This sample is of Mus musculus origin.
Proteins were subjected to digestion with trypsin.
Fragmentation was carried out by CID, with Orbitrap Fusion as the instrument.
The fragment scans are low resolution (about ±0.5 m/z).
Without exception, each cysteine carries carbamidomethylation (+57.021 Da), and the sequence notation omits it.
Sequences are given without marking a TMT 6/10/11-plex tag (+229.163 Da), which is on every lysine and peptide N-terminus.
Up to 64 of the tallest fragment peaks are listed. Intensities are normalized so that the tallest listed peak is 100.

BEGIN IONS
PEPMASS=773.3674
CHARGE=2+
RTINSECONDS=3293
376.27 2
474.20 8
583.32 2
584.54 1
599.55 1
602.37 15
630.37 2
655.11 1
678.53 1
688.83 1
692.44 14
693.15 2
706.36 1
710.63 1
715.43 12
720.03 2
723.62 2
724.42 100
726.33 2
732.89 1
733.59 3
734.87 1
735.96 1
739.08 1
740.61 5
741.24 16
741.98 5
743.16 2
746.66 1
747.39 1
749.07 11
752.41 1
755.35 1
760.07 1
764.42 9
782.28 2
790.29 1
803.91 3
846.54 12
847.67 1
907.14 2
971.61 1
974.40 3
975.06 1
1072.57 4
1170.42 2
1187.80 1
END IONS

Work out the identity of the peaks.
y3: 602.37
b2: 474.20
y7-H3PO4: 974.40
b6-H3PO4: 846.54
p-H3PO4++: 724.42
p-H2O++: 764.42
b6-H3PO4 13C: 847.67

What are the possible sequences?
EDGVM[Oxidation]S[Phospho]PEK 99%